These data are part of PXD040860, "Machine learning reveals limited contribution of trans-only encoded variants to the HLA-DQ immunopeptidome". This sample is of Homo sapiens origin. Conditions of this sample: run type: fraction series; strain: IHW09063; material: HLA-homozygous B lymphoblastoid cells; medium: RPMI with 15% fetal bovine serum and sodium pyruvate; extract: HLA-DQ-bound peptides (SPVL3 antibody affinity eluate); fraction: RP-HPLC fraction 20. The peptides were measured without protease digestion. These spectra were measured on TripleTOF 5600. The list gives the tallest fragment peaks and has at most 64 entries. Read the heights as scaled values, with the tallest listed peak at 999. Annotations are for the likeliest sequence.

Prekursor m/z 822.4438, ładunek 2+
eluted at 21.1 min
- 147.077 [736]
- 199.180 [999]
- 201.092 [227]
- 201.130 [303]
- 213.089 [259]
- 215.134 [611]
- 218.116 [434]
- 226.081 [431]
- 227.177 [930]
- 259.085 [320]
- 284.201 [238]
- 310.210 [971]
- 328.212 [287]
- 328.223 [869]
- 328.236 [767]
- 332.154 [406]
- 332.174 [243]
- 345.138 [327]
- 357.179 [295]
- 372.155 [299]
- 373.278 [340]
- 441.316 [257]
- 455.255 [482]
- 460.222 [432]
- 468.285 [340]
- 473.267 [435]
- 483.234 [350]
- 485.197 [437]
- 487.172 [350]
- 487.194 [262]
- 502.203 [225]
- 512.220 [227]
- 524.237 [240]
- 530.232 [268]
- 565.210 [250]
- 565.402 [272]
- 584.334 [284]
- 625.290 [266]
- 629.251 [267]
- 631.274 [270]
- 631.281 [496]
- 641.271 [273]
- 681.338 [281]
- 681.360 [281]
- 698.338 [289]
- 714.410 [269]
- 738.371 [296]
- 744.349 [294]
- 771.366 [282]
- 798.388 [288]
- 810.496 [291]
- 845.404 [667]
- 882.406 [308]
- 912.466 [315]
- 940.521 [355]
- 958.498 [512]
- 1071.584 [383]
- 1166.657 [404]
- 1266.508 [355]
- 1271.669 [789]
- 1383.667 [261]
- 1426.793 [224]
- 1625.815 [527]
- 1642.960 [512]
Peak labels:
- 147.077: y1 +Q
- 218.116: y2 +A
- 332.154: y3 +N
- 460.222: y4 +Q
- 227.177: b2 +II
- 328.223: b3 +T
- 441.316: b4 +I
- 1071.584: b10
- 1426.793: b13 +IQN
- 201.092: y2-NH3
- 798.388: y7-H2O
- 310.210: b3-H2O
- 810.496: b8-H2O
- 1166.657: b11-H2O
- 199.180: a2
- 357.179: internal DQI
- 372.155: internal QDQ
Top hit: IITITGTQDQIQNAQ
Probability correct: 99%
Not ruled out: n/a
PTMs: none; Monoisotopic mass: 1642.8526 Da; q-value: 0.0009; Protein match: Heterogeneous nuclear ribonucleoprotein K (HNRNPK, P61978); Location: 434-448